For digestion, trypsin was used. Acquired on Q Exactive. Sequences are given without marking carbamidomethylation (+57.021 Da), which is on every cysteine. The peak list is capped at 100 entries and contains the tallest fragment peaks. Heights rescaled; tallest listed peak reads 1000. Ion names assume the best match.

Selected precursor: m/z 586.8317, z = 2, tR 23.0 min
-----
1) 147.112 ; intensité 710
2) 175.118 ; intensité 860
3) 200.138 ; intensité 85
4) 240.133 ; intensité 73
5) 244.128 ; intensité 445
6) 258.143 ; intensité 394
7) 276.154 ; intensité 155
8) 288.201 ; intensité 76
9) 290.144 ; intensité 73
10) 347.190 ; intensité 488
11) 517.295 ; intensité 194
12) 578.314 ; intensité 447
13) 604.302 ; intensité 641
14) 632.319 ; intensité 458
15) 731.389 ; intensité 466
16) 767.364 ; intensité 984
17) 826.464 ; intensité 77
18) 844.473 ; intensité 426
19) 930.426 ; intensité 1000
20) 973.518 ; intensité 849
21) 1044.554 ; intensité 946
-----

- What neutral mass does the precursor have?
  Applying (m/z − 1.00728) × 2 yields 1171.649 Da.

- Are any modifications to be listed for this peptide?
  The answer is no.

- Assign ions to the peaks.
  y1 147.112 | y2 276.154 | y3 347.190 | y5 517.295 | y6 632.319 | y7 731.389 | y8 844.473 | y9 973.518 | y10 1044.554 | b2 200.138 | b8 826.464 | y2-H2O 258.143 | parent-NH3++ 578.314

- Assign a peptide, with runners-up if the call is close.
  #1 KAELVDAVAEK (99%)

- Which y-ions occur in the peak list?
  y1, y2, y3, y5, y6, y7, y8, y9 and y10.

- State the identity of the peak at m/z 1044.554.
  Peak m/z 1044.554 -> y10: the last 10 residues (AELVDAVAEK), charge 1+.

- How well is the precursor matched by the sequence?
  Expected m/z 586.8297; deviation +3.4 ppm.